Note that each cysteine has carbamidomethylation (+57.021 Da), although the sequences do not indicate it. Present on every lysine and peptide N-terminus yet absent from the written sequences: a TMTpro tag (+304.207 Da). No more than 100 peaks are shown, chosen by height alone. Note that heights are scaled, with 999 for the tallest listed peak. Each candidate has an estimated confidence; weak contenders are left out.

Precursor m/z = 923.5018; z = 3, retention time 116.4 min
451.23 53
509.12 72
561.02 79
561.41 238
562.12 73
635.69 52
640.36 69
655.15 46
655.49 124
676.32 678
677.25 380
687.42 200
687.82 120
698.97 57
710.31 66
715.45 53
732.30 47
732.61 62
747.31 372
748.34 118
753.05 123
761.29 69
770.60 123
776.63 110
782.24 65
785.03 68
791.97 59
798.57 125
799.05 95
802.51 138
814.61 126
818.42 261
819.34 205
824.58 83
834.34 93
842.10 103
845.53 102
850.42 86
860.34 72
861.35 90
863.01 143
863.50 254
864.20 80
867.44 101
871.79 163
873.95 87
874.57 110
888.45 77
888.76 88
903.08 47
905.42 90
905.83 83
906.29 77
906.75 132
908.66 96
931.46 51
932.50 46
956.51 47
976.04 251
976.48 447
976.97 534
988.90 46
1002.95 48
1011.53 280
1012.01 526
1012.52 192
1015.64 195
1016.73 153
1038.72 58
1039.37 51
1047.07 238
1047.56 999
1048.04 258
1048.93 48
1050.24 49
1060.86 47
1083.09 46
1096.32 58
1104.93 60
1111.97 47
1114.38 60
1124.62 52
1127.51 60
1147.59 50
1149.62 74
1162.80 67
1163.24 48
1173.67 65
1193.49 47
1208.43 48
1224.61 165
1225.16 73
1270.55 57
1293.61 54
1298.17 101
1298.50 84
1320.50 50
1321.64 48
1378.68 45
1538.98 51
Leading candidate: GEQILAVFGTAFGELLAADPAAFR
Probability: 90%
PTMs: only the fixed ones | Elemental formula: C122[13C]7H199N29[15N]2O36 | Calculated mass: 2767.4870 Da | Error: -1.2 ppm | Share of listed intensity explained: 41% | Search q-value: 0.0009 | Source protein: DUF2252 domain-containing protein (KY5_2043, A0A291Q5P5) | Position in protein: 12-35 | Taxon: Streptomyces formicae | Residues the ladder does not order: G1-L5, A6-V7, G9-F12, P20-A22
What each peak is: 1047.56 (b18 2+) | 676.32 (y6) | 1012.01 (b17 2+) | 976.48 (b16 2+) | 677.25 (y6 iso1) | 747.31 (y7) | 818.42 (y8) | 561.41 (y5) | 1015.64 (b7) | 1224.61 (b22 2+) | 1016.73 (b7 iso1) | 863.01 (b14 2+) | 798.57 (b13 2+) | 748.34 (y7 iso1) | 845.53 (b5) | 1298.17 (b23 2+) | 1162.80 (b8) | 1173.67 (y11) | 715.45 (b4-NH3) | 1538.98 (b12) | 931.46 (y9)

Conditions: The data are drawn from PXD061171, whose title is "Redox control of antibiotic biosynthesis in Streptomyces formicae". Taxonomy: Streptomyces formicae. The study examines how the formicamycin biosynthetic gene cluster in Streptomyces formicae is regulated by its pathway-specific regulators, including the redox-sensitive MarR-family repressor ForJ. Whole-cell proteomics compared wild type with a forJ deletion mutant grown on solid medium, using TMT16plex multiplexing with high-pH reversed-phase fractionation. Recorded for this sample: material: whole-cell biomass; medium: SFM agar; time: 5 days growth. The proteins underwent trypsin digestion. Fragment spectra were generated by CID and measured on Orbitrap Eclipse. MS2 resolution: low (0.5 m/z tolerance).